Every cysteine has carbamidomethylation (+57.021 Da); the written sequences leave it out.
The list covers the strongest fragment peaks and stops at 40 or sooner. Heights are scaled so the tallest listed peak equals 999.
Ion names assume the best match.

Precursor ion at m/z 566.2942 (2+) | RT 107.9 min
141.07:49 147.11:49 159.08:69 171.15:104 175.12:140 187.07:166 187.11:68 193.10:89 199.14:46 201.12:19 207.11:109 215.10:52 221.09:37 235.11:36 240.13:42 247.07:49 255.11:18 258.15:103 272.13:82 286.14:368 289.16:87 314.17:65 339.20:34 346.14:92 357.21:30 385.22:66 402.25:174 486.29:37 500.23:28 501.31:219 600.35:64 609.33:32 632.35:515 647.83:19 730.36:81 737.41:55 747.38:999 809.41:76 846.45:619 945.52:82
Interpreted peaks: 175.12: y1 +R; 289.16: y2 +N; 402.25: y3 +I; 501.31: y4 +V; 632.35: y5 +M; 747.38: y6 +D; 846.45: y7 +V; 945.52: y8 +V; 187.07: b2 +AD; 286.14: b3 +V; 500.23: b5 +VD; 272.13: y2-NH3; 385.22: y3-NH3; 159.08: a2; 258.15: a3; 171.15: internal VV-CO; 187.11: internal DV-CO; 199.14: internal VV; 215.10: internal DV; 247.07: internal DM; 314.17: internal DVV; 346.14: internal VDM
Interpretation: ADVVDMVINR (0.99)
Modifications: none
Theoretical neutral mass: 1130.5754 Da
Precursor error: -1.4 ppm
Neutral mass: 1130.574 Da
Stretches of unproven order: A1-D2

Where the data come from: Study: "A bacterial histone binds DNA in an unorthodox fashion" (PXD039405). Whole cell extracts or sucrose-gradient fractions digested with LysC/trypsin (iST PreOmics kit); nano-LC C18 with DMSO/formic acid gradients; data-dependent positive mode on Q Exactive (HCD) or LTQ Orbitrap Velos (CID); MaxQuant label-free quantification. The sample: organism: Bdellovibrio bacteriovorus; material: cells; extract: whole cell extract; method: Q Exactive, HCD, 120 min gradient. The sample was digested using trypsin. Precursors were fragmented using HCD.